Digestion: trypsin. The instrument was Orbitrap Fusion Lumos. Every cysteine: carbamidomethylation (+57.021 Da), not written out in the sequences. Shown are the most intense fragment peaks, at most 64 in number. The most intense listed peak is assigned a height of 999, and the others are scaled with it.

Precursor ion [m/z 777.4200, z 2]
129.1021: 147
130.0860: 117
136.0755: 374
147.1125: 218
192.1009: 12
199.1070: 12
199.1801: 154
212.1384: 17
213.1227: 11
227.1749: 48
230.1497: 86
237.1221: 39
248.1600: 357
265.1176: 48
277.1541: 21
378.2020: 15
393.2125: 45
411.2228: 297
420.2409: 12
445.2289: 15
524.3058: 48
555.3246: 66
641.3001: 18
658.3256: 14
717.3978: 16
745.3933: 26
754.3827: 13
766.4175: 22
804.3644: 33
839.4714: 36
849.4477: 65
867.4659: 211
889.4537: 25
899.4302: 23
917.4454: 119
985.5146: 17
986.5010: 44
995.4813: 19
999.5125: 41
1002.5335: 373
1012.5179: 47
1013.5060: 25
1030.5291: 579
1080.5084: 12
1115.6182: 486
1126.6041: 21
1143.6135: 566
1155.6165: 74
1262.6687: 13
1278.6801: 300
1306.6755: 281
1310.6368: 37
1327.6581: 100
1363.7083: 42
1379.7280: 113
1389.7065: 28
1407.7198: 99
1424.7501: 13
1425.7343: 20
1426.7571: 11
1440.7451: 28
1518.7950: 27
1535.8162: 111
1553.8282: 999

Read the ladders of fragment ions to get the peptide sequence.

Precursor neutral mass is 1552.825 Da (m/z 777.4200, charge state 2+).

Here is the y series, read from the C-terminus and starting from water plus a proton (19.018):
y1 147.1125: +128.0947 = K
y2 248.1600: +101.0475 = T
y3 411.2228: +163.0628 = Y
y4 524.3058: +113.0830 = L/I
y? 999.5125: +475.2067 = an unread stretch
y? 1155.6165: +156.1040 = R
y? 1327.6581: +172.0416 = possibly D + G (order not shown)
y? 1440.7451: +113.0870 = L/I
From the last y ion to the whole peptide (MH+): 113.09 = L/I

Series: b; read from: N-terminus; start: a proton (1.007):
b2 227.1749: +226.1676 = a gap consistent with L/I + L/I
b? 555.3246: +328.1497 = an unread stretch
b? 766.4175: +211.0929 = possibly N + P (order not shown)
b? 867.4659: +101.0484 = T
b? 1030.5291: +163.0632 = Y
b? 1143.6135: +113.0844 = L/I
b? 1306.6755: +163.0620 = Y
b? 1407.7198: +101.0443 = T
Delta (MH+ - H2O - last b): 128.10 = K

Putting the steps together: LL<172.0416>R<211.0929>TYLYTK. This is not a full sequence. Mass does not tell L from I, so L stands for either.

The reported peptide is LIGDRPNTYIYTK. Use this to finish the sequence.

172.0416: GD, 172.048 by calculation
211.0929: PN, 211.096 by calculation
Total: 1552.825 Da calculated, 1552.825 Da from the precursor.

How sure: 99%
Peak identities:
- y1+, 147.1125
- y2+, 248.1600
- y3+, 411.2228
- y4+, 524.3058
- y8+, 999.5125
- y9+, 1155.6165
- y11+, 1327.6581
- y12+, 1440.7451
- b2+, 227.1749
- b5+, 555.3246
- b7+, 766.4175
- b8+, 867.4659
- b9+, 1030.5291
- b10+, 1143.6135
- b11+, 1306.6755
- b12+, 1407.7198
- y1-H2O+, 129.1021
- y1-NH3+, 130.0860
- y2-H2O+, 230.1497
- y3-H2O+, 393.2125
- y11-NH3+, 1310.6368
- b8-H2O+, 849.4477
- b9-H2O+, 1012.5179
- b9-NH3+, 1013.5060
- b12-H2O+, 1389.7065
- a2+, 199.1801
- a8+, 839.4714
- a9+, 1002.5335
- a10+, 1115.6182
- a11+, 1278.6801
- a12+, 1379.7280
- p+, 1553.8282
- internal-TY-CO, 237.1221
- internal-TY, 265.1176
- internal-YI, 277.1541
- internal-TYI, 378.2020
- imm(Y), 136.0755